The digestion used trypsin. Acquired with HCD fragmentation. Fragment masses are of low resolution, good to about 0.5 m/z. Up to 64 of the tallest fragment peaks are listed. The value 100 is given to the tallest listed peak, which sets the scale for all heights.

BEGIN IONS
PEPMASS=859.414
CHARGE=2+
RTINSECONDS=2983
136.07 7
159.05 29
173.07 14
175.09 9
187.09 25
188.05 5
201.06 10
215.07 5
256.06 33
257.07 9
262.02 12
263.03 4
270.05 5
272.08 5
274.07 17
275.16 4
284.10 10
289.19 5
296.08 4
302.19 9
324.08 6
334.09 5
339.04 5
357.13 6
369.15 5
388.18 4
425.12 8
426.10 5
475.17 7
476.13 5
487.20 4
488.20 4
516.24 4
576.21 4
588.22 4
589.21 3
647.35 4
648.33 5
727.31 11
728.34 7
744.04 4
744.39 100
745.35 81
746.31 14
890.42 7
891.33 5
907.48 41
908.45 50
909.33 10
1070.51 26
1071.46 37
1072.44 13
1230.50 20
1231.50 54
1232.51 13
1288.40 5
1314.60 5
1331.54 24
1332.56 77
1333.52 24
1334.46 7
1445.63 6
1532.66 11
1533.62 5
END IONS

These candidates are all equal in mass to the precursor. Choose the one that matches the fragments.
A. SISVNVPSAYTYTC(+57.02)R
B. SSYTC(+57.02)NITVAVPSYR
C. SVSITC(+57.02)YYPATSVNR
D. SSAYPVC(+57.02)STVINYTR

C
Series b and y, matched ions: 3 for A, 2 for B, 16 for C and 1 for D.

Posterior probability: 99%
Peak annotations: 744.39 y7; 907.48 y8; 1071.46 b9; 256.06 b3-H2O; 159.05 a2; 1070.51 y9; 187.09 b2; 1331.54 y11; 1230.50 y10; 274.07 b3; 1072.44 b9 isotope; 727.31 y7-NH3; 175.09 y1; 890.42 y8-NH3; 475.17 y4; 136.07 imm(Y); 289.19 y2; 369.15 b4-H2O; 272.08 y2-NH3; 648.33 b6; 891.33 y8-NH3 isotope; 1314.60 y11-NH3; 576.21 y5; 488.20 b5; 388.18 y3; 647.35 y6